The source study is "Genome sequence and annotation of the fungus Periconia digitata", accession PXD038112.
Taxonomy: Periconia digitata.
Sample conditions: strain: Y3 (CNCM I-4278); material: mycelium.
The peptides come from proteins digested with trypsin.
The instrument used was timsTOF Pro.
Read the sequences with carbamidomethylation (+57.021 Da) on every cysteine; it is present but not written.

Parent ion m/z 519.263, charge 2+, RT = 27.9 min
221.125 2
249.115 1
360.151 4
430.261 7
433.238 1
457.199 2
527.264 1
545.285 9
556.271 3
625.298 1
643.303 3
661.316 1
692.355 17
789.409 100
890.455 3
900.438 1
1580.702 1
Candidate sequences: {"FTPFDPVSK": "secure"}
Modified residues: none; Molecular formula: C50H72N10O14; Calculated monoisotopic mass: 1036.5229 Da; Matched intensity: 93%; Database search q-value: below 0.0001; Protein match: Plasma membrane ATPase (PDIGIT_LOCUS4221, A0A9W4U9B9); Position in protein: 508-516; Observed mass: 1036.511 Da
Ions assigned: 221.125 (a2) | 360.151 (internal PFD) | 430.261 (y4) | 545.285 (y5) | 556.271 (internal PFDPV) | 643.303 (internal PFDPVS) | 692.355 (y6) | 789.409 (y7) | 890.455 (y8)